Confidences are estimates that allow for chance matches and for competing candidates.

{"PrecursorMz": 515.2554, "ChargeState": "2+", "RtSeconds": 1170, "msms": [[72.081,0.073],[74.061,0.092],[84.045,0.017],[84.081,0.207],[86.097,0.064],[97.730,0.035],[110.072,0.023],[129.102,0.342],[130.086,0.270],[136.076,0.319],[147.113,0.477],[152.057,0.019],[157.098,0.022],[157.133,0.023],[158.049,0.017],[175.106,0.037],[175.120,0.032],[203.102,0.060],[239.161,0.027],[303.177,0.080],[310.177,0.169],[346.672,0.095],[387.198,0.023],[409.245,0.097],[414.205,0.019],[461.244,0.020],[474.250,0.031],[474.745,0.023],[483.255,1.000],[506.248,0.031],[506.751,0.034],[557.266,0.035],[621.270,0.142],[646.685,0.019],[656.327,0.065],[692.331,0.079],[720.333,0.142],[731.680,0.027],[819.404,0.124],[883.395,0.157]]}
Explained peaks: 147.11 (y1), 310.18 (y2), 409.25 (y3), 414.21 (y6^2), 203.10 (b2), 621.27 (b5), 720.33 (b6), 883.40 (b7), 129.10 (y1-H2O), 130.09 (y1-NH3), 557.27 (b5-CH4SO), 819.40 (b7-CH4SO), 74.06 (a1), 175.11 (a2), 483.26 (precursor-CH4SO^2), 72.08 (V immonium), 84.08 (K-NH3 immonium), 136.08 (Y immonium)
First choice: TTM[Oxidation]RDVYK (0.99)
Modified residues: oxidation on M3
Calculated mass: 1028.4961 Da
Matched intensity: 82%
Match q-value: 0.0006
Source protein: Rab GDP dissociation inhibitor beta (GDI2, P50395)
Protein positions: 166-173
Organism: Homo sapiens
Order taken from the database: M3-D5

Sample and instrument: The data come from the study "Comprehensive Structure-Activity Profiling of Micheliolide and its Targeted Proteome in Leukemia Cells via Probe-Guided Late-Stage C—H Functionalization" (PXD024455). This sample is of Homo sapiens origin. Digestion protease: trypsin. Instrument: Q Exactive Plus; fragmentation: HCD.